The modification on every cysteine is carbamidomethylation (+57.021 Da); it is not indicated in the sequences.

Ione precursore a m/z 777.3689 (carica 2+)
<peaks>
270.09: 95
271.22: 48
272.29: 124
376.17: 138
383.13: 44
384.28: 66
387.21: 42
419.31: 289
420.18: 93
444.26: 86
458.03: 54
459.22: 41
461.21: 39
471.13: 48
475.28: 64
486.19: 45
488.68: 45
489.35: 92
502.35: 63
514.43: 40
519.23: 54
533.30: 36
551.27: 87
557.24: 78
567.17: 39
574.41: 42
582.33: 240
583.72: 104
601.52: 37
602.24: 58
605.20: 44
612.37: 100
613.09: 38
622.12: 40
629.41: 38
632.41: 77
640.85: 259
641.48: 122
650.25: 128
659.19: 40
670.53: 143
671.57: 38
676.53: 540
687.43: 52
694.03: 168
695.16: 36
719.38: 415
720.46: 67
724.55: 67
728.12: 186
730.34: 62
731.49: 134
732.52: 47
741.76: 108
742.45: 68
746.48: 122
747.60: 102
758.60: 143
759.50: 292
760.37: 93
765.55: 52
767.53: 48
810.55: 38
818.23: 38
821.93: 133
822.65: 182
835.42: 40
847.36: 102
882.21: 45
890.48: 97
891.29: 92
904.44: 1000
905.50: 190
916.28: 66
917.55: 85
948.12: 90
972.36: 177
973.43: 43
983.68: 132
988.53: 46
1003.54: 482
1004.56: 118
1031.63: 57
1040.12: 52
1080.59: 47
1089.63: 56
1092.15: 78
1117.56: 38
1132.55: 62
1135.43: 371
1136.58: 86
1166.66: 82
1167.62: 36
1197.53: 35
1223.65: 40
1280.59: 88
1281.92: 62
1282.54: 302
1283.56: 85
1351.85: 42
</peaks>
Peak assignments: y2 272.29, y3 419.31, y4 582.33, y5 719.38, y6 847.36, y7 904.44, y8 1003.54, y8++ 502.35, y9 1166.66, y9++ 583.72, y10 1223.65, y10++ 612.37, y11 1280.59, y11++ 640.85, y12++ 676.53, y13++ 741.76, b6 551.27, b7 650.25, b9 835.42, b10 972.36, b11 1135.43, b12 1282.54, b6-H2O 533.30, b11-H2O 1117.56, y3 isotope 420.18, y5 isotope 720.46, y7 isotope 905.50, b10 isotope 973.43, y8 isotope 1004.56, b11 isotope 1136.58, y9 isotope 1167.62, b12 isotope 1283.56
Candidates:
  AMAGGYVGQHYFPR: 99%
PTMs: none; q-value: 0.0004; Measured neutral mass: 1552.723 Da; Residues the ladder does not order: P13-R14

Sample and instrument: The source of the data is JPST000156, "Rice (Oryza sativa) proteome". Taxon: Oryza sativa. Recorded for this sample: material: undifferentiated cultured cells; extract: tryptic digest. Digestion of the proteins employed trypsin. Run on LTQ Orbitrap. Low-resolution MS/MS; allow 0.5 m/z on fragment masses.